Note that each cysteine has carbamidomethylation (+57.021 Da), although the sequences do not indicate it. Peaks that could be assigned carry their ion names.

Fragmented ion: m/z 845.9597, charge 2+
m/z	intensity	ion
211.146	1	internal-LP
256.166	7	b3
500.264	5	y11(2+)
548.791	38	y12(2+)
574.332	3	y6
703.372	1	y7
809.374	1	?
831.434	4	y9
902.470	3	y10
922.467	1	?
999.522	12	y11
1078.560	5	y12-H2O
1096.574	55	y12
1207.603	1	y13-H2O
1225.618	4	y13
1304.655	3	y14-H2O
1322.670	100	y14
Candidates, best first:
1. AALLPEPPAGAEGSAAIR | firm
Elemental formula: C74H123N21O24
Theoretical neutral mass: 1689.9050 Da
Mass error: -0.1 ppm
Share of listed intensity explained: 99%
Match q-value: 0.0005
Protein match: UBX domain-containing protein (CHLRE_03g200100v5, A0A2K3DZI1)
Protein's organism: Chlamydomonas reinhardtii
Neutral mass: 1689.905 Da

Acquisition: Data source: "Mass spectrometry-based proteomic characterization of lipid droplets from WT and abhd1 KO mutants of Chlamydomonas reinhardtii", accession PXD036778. This sample is of Chlamydomonas reinhardtii origin. Recorded for this sample: material: isolated lipid droplets; treatment: nitrogen starvation; genotype: abhd1-2 knockout. The proteins were cleaved with trypsin. Acquisition was done on Q Exactive HF.